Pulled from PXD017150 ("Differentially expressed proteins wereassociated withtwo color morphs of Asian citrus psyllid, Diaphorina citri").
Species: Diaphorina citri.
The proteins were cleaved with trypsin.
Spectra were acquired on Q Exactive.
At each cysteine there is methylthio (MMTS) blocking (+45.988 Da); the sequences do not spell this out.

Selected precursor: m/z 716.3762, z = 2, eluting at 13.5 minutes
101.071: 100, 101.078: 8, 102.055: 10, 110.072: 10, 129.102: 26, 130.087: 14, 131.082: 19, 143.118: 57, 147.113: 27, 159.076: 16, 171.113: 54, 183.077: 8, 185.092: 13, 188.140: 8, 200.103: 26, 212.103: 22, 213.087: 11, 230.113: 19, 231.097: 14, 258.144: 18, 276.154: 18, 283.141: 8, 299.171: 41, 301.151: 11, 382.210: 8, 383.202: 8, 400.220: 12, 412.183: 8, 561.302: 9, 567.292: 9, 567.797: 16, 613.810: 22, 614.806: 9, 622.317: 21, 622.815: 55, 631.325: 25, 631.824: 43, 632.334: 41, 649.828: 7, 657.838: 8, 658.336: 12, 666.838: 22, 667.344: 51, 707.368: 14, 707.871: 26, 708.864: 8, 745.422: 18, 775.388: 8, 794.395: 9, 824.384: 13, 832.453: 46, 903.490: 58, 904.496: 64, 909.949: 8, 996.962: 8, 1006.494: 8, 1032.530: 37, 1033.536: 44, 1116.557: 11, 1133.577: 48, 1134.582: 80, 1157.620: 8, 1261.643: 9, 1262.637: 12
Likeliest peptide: VAQTEASLAREEK
Probability correct: 99%
Alternative assignments: none
Calculated mass: 1430.7365 Da
Matched intensity: 76%
Bond coverage: 11 of 12
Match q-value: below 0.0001
Protein: Myosin heavy chain, muscle-like (LOC103512418, A0A3Q0IZQ4)
What each peak is:
101.071: 100 [Q immonium], 101.078: 8 [n/a], 102.055: 10 [E immonium], 110.072: 10 [n/a], 129.102: 26 [y1-H2O], 130.087: 14 [y1-NH3], 131.082: 19 [internal-AS-CO], 143.118: 57 [a2], 147.113: 27 [y1], 159.076: 16 [internal-AS], 171.113: 54 [b2], 183.077: 8 [n/a], 185.092: 13 [n/a], 188.140: 8 [n/a], 200.103: 26 [internal-AQ], 212.103: 22 [internal-QT-H2O], 213.087: 11 [internal-TE-H2O], 230.113: 19 [internal-QT], 231.097: 14 [internal-TE], 258.144: 18 [y2-H2O], 276.154: 18 [y2], 283.141: 8 [internal-AQT-H2O], 299.171: 41 [b3], 301.151: 11 [internal-AQT], 382.210: 8 [b4-H2O], 383.202: 8 [n/a], 400.220: 12 [b4], 412.183: 8 [n/a], 561.302: 9 [y4], 567.292: 9 [y10++], 567.797: 16 [n/a], 613.810: 22 [n/a], 614.806: 9 [n/a], 622.317: 21 [y11-H2O++], 622.815: 55 [y11-NH3++], 631.325: 25 [y11++], 631.824: 43 [n/a], 632.334: 41 [y5], 649.828: 7 [n/a], 657.838: 8 [y12-H2O++], 658.336: 12 [y12-NH3++], 666.838: 22 [y12++], 667.344: 51 [n/a], 707.368: 14 [precursor-H2O++], 707.871: 26 [precursor-NH3++], 708.864: 8 [n/a], 745.422: 18 [y6], 775.388: 8 [n/a], 794.395: 9 [n/a], 824.384: 13 [n/a], 832.453: 46 [y7], 903.490: 58 [y8], 904.496: 64 [y8 M+1], 909.949: 8 [n/a], 996.962: 8 [n/a], 1006.494: 8 [n/a], 1032.530: 37 [y9], 1033.536: 44 [y9 M+1], 1116.557: 11 [y10-NH3], 1133.577: 48 [y10], 1134.582: 80 [n/a], 1157.620: 8 [n/a], 1261.643: 9 [y11], 1262.637: 12 [y11 M+1]